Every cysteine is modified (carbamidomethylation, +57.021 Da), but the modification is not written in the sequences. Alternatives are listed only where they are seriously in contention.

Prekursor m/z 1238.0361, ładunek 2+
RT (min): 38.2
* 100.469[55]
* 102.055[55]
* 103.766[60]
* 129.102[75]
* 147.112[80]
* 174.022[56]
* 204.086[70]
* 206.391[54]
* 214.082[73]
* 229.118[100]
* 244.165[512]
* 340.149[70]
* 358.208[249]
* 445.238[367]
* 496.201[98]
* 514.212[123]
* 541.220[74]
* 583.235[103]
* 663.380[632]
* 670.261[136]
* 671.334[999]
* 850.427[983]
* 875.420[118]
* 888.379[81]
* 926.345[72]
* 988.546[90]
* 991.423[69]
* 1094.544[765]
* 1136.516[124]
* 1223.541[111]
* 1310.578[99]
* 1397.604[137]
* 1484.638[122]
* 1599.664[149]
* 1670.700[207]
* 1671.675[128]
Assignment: EVESSSSVADSSSSSSSGFPESPNK
ID confidence: 99%
Modified residues: none
Chemical formula: C99H155N27O47
Cleavages seen: 13 of 24
Precursor neutral mass: 2474.058 Da
Fragment annotation: 102.055 is a1, 129.102 is y1-H2O, 147.112 is y1, 229.118 is b2, 340.149 is b3-H2O, 358.208 is y3, 445.238 is y4, 514.212 is b5-H2O, 671.334 is y6, 875.420 is y8, 991.423 is b10, 1136.516 is y11, 1223.541 is y12, 1310.578 is y13, 1397.604 is y14, 1484.638 is y15, 1599.664 is y16, 1670.700 is y17

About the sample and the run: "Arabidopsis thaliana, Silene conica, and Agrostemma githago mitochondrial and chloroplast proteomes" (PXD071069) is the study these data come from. Sample conditions: organism: Arabidopsis thaliana; strain: Col-0; material: purified chloroplasts from rosette leaves; time: about 9 weeks after sowing; medium: potting mix, short day (10 h light); extract: PreOmics iST lysis, S-trap tryptic digest. Proteins were proteolysed with trypsin. MS/MS on Q Exactive HF, fragmentation by HCD.